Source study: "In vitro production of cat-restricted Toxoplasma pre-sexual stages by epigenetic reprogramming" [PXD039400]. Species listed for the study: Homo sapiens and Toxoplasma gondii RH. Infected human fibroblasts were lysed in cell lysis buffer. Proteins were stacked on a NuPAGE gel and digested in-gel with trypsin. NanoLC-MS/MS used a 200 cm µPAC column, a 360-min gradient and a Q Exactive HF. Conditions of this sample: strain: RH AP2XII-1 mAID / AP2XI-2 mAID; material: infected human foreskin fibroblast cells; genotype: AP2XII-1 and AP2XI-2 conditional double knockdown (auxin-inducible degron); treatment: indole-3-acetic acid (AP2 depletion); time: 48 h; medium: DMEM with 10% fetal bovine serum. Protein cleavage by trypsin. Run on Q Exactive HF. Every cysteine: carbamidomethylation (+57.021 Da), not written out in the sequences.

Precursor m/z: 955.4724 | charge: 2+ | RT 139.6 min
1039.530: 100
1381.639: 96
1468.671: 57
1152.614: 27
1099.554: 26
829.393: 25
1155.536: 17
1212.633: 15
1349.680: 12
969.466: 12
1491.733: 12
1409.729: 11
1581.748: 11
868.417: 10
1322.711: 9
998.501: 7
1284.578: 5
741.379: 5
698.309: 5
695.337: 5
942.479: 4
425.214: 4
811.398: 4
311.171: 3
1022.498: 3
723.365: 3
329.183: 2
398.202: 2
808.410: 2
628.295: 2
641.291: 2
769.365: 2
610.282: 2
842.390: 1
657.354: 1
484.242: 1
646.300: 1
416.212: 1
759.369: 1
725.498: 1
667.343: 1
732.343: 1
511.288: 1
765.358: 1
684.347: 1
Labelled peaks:
y3 +SYR 425.214
y5 +TD 641.291
y6 +G 698.309
y7 +L 811.398
y8 +G 868.417
y9 +T 969.466
y10 +W 1155.536
y11 +E 1284.578
y12 +P 1381.639
y13 +S 1468.671
y14 +I 1581.748
b3 +LSQ 329.183
b10 1099.554
b11 +L 1212.633
b3-H2O 311.171
b5-H2O 511.288
internal SQIS 416.212
Top candidate: LSQISPEWTGLGTDSYR - 0.99
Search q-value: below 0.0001
Precursor neutral mass: 1908.930 Da
Residues whose order the peaks leave open: L1-Q3, T13-D14, S15-R17
Apparently also in the isolation window: ELTSASGLLPLPGGGSQGGGR, charge 2, m/z 956.01; its peaks: y9 732.343, y10 829.393, y11 942.479, y12 1039.530, y13 1152.614, y15 1322.711